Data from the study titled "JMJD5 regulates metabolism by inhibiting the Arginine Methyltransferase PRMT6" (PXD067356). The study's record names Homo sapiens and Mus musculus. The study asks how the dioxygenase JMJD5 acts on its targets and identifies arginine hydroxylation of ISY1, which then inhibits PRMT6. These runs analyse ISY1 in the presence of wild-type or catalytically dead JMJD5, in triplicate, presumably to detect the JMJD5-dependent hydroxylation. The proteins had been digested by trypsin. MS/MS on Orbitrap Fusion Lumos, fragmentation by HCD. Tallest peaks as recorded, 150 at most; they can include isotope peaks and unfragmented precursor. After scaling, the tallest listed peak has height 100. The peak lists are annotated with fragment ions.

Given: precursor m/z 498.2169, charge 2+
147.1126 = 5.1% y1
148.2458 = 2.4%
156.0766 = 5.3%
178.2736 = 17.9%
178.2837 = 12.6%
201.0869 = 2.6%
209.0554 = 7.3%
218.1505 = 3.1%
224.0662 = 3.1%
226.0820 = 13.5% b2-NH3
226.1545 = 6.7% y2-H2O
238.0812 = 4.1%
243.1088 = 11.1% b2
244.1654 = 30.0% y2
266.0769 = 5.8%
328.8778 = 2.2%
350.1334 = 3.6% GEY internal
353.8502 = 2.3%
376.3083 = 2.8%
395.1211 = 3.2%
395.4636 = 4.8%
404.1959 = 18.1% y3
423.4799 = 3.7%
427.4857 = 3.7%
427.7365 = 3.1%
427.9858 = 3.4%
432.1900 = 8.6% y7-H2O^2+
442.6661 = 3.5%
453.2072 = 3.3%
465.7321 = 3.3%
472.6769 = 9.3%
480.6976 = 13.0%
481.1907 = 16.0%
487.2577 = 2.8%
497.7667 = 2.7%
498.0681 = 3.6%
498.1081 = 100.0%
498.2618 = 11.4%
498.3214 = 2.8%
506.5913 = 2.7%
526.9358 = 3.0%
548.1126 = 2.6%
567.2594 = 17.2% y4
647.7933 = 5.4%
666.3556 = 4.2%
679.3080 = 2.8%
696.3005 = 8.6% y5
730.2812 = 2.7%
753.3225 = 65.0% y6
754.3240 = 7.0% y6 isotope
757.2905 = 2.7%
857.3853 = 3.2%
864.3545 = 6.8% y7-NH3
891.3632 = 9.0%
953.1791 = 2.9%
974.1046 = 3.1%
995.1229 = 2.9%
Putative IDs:
  NQGEYC[Carbamidomethyl]PK, probability 0.99
Modifications: carbamidomethylation on C6
Bond coverage: 6 of 7
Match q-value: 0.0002
Protein match: Probable helicase senataxin (SETX, Q7Z333)
Protein positions: 1560-1567
Species: Homo sapiens
Measured neutral mass: 994.419 Da